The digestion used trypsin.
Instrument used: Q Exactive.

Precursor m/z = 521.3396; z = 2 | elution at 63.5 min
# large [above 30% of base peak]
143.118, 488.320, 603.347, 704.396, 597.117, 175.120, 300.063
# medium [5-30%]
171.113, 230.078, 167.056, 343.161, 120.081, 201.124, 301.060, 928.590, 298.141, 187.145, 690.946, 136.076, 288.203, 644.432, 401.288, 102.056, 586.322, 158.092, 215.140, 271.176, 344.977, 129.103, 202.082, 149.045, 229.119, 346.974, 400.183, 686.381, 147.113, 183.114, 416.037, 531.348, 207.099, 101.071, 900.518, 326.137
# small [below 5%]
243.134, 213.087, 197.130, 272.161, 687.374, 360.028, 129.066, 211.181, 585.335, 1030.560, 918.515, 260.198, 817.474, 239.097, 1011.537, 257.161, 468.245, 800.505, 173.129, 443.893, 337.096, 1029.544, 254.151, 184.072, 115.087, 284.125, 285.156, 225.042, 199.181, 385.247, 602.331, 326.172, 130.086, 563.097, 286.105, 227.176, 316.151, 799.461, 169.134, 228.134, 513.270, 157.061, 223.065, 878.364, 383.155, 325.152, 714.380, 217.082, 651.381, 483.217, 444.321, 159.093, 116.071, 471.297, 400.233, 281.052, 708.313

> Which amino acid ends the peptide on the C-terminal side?
Lysine (K).

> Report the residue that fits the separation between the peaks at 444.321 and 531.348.
The residue matching the gap of 87.027 is serine (S), residue mass 87.032.

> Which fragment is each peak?
129.103: y1-H2O; 130.086: y1-NH3; 143.118: a2; 147.113: y1; 171.113: b2; 260.198: y2; 444.321: y4; 531.348: y5; 644.432: y6; 651.381: b8-H2O; 928.590: y10

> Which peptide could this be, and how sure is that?
1. IGAGVLSALLK (99%)

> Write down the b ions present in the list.
b2.

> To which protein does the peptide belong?
Selenide, water dikinase (selD, A0AA87NV01, Treponema medium), residues 25 to 35.

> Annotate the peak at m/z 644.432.
For m/z 644.432, the assignment is y6: the last 6 residues (LSALLK), charge 1+.

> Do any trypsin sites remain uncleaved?
Count: 0.